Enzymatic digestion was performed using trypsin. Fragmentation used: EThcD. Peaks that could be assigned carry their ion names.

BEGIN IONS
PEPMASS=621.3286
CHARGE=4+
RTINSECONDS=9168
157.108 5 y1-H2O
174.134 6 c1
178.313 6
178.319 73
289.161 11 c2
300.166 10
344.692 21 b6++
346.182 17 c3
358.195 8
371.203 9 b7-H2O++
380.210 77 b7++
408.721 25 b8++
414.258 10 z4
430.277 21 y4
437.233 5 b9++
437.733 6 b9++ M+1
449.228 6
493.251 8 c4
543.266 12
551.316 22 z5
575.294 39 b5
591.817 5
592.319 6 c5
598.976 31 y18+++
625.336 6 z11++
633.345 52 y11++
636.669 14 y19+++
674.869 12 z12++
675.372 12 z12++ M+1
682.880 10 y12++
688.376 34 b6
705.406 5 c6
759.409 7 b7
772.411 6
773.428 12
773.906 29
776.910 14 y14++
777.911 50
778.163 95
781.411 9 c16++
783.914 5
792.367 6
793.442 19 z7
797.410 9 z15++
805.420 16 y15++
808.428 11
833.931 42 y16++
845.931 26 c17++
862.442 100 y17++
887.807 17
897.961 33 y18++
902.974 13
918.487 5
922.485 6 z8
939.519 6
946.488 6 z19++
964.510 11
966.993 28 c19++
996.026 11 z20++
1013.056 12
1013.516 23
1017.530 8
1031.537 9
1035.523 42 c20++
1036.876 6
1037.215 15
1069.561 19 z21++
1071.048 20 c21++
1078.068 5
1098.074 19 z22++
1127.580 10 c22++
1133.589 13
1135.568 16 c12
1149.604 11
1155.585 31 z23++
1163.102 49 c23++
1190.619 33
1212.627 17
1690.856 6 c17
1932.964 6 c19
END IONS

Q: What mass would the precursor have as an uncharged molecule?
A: The calculation (m/z − 1.00728) × 4 returns 2481.285 Da.

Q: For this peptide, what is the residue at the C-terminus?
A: The residue is arginine (R).

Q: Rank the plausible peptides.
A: {"RDGFVIAGGGGMVVVEELEHALAR": "secure"}

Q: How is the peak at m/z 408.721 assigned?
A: The identity of the m/z 408.721 peak is b8++: the first 8 residues (RDGFVIAG), charge 2+.

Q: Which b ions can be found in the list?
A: b5, b6, b7, b8 and b9.